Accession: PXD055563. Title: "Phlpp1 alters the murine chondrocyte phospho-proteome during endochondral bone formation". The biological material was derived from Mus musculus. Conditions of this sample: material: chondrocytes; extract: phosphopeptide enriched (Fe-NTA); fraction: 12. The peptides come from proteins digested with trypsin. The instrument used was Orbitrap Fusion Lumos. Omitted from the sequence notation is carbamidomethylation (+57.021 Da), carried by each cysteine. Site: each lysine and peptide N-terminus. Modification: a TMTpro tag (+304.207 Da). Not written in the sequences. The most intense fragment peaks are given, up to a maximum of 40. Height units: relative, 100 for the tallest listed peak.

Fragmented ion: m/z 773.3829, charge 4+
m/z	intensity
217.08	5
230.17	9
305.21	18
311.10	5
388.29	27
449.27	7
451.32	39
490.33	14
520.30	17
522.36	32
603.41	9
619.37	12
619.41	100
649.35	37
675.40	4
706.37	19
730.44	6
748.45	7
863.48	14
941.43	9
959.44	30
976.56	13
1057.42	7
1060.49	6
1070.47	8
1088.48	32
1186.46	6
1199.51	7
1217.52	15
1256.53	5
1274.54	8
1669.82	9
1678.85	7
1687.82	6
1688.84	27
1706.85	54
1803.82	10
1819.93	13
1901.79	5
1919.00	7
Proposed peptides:
1. GSAEGS[Phospho]S[Phospho]DEEGKLVIDEPAK [confident, 99%]
Modifications: phosphorylation on S6 and phosphorylation on S7
Calculated monoisotopic mass: 3089.5029 Da
Precursor error: -0.1 ppm
Bonds covered: 10 of 19
Protein's organism: Mus musculus
Measured neutral mass: 3089.502 Da
Order not fixed by the main ion series: G1-S2, S6-V14
Matched peaks:
305.21 → tag ion
449.27 → b2
451.32 → y1
490.33 → int(GK)
520.30 → b3
522.36 → y2
603.41 → int(GKL)
619.37 → int(EGK)
619.41 → y3
649.35 → b4
706.37 → b5
730.44 → y4-18
748.45 → y4
863.48 → y5
976.56 → y6
1057.42 → b8-98
1186.46 → b9-98